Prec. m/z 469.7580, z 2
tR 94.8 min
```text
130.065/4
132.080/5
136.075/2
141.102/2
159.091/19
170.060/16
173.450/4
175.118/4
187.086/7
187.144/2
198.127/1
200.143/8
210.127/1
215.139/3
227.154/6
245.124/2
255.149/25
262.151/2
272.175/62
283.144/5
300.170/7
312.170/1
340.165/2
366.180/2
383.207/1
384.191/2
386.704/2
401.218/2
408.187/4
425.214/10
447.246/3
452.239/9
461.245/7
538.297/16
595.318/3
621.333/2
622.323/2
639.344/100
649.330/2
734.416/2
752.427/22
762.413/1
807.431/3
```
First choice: WITLYSR
Estimated confidence: tentative
Competing matches: WLTLYSR (tentative)
I/L variants: identical fragment masses.
Assignments (best match): {"y1": 175.118, "y2": 262.151, "y3": 425.214, "y4": 538.297, "y5": 639.344, "y6": 752.427, "b2": 300.170, "b3": 401.218, "y2-NH3": 245.124, "y3-NH3": 408.187, "y5-H2O": 621.333, "y5-NH3": 622.323, "y6-H2O": 734.416, "b3-H2O": 383.207, "a2": 272.175, "prec-NH3++": 461.245, "int(IT-CO)": 187.144, "int(IT)": 215.139, "immonium Y": 136.075, "immonium W": 159.091}

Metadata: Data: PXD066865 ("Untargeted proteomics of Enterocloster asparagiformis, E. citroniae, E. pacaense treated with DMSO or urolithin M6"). Conditions of this sample: material: cell lysate; treatment: vehicle (DMSO); time: 4 h. Digested with trypsin. Instrument: Orbitrap Fusion.